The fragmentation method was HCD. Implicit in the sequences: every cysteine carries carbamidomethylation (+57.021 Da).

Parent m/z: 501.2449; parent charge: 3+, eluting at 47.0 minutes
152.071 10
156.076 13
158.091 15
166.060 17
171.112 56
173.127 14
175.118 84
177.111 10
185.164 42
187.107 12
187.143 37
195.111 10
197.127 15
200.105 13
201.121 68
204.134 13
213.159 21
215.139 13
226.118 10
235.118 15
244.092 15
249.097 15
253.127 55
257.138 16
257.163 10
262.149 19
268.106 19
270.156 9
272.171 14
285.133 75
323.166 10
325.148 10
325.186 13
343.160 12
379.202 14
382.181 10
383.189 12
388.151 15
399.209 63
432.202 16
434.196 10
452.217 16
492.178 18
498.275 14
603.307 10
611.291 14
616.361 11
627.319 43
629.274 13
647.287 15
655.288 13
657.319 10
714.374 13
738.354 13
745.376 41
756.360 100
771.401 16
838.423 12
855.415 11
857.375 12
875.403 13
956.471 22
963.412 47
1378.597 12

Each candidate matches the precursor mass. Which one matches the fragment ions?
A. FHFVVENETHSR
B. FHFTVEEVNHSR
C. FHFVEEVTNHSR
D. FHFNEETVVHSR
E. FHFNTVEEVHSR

Candidate E: FHFNTVEEVHSR. The b and y ion matches total 6 for A, 6 for B, 6 for C, 8 for D and 13 for E.

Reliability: 99%
Peak identities:
| m/z | ion |
|---|---|
| 158.091 | y1-NH3 |
| 175.118 | y1 |
| 200.105 | y3++ |
| 257.138 | a2 |
| 262.149 | y2 |
| 285.133 | b2 |
| 382.181 | y3-NH3 |
| 399.209 | y3 |
| 432.202 | b3 |
| 452.217 | y11+++ |
| 498.275 | y4 |
| 627.319 | y5 |
| 629.274 | b5-H2O |
| 647.287 | b5 |
| 655.288 | b11-H2O++ |
| 738.354 | y6-H2O |
| 756.360 | y6 |
| 855.415 | y7 |
| 857.375 | b7-H2O |
| 875.403 | b7 |
| 956.471 | y8 |